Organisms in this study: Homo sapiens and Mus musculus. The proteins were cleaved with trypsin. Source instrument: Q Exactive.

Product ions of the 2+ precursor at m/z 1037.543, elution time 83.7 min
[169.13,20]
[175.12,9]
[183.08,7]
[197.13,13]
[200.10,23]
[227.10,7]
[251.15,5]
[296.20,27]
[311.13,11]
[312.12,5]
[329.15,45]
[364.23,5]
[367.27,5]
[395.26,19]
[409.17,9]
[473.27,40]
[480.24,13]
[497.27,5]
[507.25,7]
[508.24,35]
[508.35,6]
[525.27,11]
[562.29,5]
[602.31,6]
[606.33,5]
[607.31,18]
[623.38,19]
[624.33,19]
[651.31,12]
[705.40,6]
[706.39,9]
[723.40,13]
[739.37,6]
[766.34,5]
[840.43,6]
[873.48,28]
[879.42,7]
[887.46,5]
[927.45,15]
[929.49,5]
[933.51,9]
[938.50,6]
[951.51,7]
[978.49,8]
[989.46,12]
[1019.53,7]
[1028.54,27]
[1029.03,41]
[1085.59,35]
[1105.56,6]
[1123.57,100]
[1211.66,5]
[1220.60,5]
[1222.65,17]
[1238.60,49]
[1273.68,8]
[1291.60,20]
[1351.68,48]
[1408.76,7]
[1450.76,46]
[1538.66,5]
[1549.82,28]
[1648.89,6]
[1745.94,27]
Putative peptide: QAEPVVVLDPVSTHEPQTK (secure)
Mods: none; Chemical formula: C91H148N24O31; Intensity explained: 81%; Bond coverage: 13 of 18
What each peak is: 169.13 (internal-PV-CO); 183.08 (b2-NH3); 197.13 (internal-PV); 200.10 (b2); 227.10 (internal-EP); 296.20 (internal-PVV); 311.13 (b3-H2O); 312.12 (b3-NH3); 329.15 (b3); 395.26 (internal-PVVV); 409.17 (b4-NH3); 473.27 (y4); 497.27 (a5); 507.25 (b5-H2O); 508.24 (b5-NH3); 508.35 (internal-PVVVL); 525.27 (b5); 562.29 (y10++); 602.31 (y5); 606.33 (b6-H2O); 607.31 (b6-NH3); 623.38 (internal-PVVVLD); 624.33 (b6); 651.31 (internal-PVSTHE); 705.40 (b7-H2O); 723.40 (b7); 739.37 (y6); 840.43 (y7); 873.48 (y16++); 927.45 (y8); 929.49 (y17-NH3++); 933.51 (b9-H2O); 951.51 (b9); 1028.54 (precursor-H2O++); 1029.03 (precursor-NH3++); 1105.56 (y10-H2O); 1123.57 (y10); 1220.60 (y11-H2O); 1238.60 (y11); 1351.68 (y12); 1450.76 (y13); 1549.82 (y14); 1648.89 (y15); 1745.94 (y16)